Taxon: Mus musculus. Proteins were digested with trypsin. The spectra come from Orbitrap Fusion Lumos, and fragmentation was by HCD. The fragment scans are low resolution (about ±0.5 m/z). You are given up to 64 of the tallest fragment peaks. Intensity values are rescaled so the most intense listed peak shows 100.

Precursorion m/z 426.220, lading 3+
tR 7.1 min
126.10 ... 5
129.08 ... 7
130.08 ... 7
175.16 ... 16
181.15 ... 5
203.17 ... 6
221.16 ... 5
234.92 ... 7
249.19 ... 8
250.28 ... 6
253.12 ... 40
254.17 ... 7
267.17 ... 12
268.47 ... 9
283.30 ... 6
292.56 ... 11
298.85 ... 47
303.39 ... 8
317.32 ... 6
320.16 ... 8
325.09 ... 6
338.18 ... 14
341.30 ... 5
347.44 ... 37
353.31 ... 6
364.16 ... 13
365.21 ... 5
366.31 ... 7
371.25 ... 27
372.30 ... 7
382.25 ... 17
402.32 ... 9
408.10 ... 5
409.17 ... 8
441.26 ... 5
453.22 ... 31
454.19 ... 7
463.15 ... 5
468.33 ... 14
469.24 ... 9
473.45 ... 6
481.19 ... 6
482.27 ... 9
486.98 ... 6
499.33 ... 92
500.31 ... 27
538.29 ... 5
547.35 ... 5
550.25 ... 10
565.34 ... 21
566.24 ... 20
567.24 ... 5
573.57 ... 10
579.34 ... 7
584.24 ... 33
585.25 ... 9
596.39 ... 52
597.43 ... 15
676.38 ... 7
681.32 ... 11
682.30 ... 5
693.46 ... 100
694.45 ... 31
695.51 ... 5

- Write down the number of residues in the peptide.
  The peptide is 11 residues long.

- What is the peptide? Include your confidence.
  MAEHDPPPVRK (near certain)

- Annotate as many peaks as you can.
  129.08 y1-H2O, 175.16 a2, 203.17 b2, 292.56 b5(2+), 298.85 y5(2+), 341.30 b6(2+), 347.44 y6(2+), 402.32 y3, 473.45 y8(2+), 499.33 y4, 500.31 y4 iso1, 573.57 y10(2+), 584.24 b5, 585.25 b5 iso1, 596.39 y5, 597.43 y5 iso1, 681.32 b6, 682.30 b6 iso1, 693.46 y6, 694.45 y6 iso1

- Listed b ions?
  b2, b5 and b6.